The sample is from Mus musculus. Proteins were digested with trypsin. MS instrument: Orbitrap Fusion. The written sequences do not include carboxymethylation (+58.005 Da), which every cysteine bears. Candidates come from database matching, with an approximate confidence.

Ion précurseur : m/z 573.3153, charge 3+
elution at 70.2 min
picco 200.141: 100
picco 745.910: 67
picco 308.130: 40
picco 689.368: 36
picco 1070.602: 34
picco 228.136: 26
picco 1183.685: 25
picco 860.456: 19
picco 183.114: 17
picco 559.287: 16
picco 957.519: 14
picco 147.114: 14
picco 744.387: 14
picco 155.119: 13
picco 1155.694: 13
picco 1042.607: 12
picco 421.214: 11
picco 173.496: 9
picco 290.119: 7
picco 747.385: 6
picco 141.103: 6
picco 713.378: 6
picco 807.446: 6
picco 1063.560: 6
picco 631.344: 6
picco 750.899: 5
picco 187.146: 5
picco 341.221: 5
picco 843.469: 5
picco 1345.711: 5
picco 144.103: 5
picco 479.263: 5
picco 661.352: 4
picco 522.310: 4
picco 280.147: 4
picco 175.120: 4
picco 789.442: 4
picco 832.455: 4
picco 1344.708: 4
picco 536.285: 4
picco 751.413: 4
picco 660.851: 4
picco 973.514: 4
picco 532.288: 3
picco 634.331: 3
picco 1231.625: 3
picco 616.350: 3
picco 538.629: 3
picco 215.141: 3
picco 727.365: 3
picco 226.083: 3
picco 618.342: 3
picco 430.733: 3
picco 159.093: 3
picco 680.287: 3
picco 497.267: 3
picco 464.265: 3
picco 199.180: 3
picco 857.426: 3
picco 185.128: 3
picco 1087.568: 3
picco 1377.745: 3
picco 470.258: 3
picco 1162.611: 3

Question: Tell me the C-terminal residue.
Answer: Lysine, symbol K.

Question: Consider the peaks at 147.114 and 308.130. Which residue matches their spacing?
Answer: The two peaks differ by 161.016; this matches cysteine (C) with carboxymethylation, residue mass 161.015.

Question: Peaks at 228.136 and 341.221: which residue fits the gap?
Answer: A residue mass of 113.084, that of leucine or isoleucine (L/I), matches the observed gap of 113.085.

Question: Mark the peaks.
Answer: y1 +K 147.114 | y2 +C 308.130 | y3 +I 421.214 | y8 1063.560 | y8 2+ 532.288 | y11 2+ +GTV 660.851 | y12 2+ +G 689.368 | y13 2+ +L 745.910 | b2 +NI 228.136 | b3 +L 341.221 | y2-H2O 290.119 | a2 200.141 | y11 2+ isotope 661.352

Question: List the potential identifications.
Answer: NILGGTVFREPIICK - 99%

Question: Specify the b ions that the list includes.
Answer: b2 and b3.